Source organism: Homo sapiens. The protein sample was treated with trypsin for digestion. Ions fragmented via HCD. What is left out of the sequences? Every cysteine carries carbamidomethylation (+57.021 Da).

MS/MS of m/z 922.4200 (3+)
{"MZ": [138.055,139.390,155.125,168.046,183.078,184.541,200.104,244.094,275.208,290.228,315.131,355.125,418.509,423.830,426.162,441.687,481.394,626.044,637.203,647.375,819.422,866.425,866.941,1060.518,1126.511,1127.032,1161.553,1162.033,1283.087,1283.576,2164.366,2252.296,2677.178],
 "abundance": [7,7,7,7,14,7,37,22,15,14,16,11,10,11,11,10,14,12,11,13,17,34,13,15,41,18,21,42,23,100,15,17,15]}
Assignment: AQDGAAMEMQPLKSEEGGDGDEKDKK picked at isotope +1
ID confidence: uncertain, 45%
Competing matches: AQDGAAMEMQ[+0.9840]PLKSEEGGDGDEKDKK (uncertain, 40%)
The extra dalton could be deamidation or an isotope peak.
From protein: Plasma membrane calcium-transporting ATPase 1 (ATP2B1, P20020) | Location: 325-350
Fragment annotation (first sequence): 275.208 y2, 647.375 y5, 819.422 y7, 866.425 y16++, 1283.087 y24++, 200.104 b2, 315.131 b3, 183.078 b2-NH3, 355.125 b4-NH3, 426.162 b5-NH3, 244.094 internal DGA